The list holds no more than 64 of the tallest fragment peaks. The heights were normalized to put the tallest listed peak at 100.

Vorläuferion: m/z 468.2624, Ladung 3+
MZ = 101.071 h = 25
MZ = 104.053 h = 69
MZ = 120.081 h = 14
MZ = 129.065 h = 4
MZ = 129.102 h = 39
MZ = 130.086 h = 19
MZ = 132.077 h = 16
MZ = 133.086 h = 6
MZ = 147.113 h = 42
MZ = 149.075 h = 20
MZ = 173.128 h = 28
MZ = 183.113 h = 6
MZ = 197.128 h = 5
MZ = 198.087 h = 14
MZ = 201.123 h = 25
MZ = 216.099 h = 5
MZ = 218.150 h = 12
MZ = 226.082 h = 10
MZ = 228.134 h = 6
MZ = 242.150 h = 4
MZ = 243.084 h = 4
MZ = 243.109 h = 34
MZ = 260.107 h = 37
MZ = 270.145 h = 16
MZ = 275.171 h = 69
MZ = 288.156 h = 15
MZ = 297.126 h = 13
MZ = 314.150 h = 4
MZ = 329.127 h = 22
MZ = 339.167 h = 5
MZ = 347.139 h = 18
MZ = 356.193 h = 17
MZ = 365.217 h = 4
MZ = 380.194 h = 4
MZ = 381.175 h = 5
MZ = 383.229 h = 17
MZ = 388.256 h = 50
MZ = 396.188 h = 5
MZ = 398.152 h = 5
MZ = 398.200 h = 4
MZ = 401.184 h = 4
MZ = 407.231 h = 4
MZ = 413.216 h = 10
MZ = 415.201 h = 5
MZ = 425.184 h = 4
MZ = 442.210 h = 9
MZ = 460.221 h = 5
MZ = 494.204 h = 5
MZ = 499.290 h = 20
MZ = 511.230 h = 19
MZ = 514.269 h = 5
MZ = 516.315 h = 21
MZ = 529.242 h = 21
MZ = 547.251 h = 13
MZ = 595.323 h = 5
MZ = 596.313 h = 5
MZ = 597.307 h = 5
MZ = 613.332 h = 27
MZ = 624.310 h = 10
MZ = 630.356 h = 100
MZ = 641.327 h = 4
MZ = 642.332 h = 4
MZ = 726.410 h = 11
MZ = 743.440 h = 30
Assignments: y1 (147.113), y2 (218.150), y3 (275.171), y4 (388.256), y5 (516.315), y6 (630.356), y7 (743.440), b2 (260.107), b3 (347.139), b4 (460.221), b5 (547.251), y1-H2O (129.102), y1-NH3 (130.086), y2-NH3 (201.123), y5-NH3 (499.290), y6-NH3 (613.332), y7-NH3 (726.410), b3-H2O (329.127), b4-H2O (442.210), b5-H2O (529.242), b6-H2O (642.332), internal GA (129.065), internal QS-H2O (198.087), internal QS (216.099), internal LN (228.134), internal QL (242.150), internal NQ (243.109), internal SLS-H2O (270.145), internal SLS (288.156), internal LNQ (356.193), internal NQLG (413.216), immonium Q (101.071), immonium M (104.053)
Putative peptide: MQSLSLLNQLGAK (confidence 0.99)
Error: +0.3 ppm
Matched intensity: 77%
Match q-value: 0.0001
Order taken from the database: M1-Q2

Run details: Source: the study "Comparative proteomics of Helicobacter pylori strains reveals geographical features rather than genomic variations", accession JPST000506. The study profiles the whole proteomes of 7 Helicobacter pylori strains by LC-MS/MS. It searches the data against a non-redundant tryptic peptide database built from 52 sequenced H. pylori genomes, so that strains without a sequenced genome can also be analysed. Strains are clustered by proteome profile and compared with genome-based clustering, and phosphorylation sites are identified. Recorded for this sample: organism: Helicobacter pylori. Digestion of the proteins employed trypsin.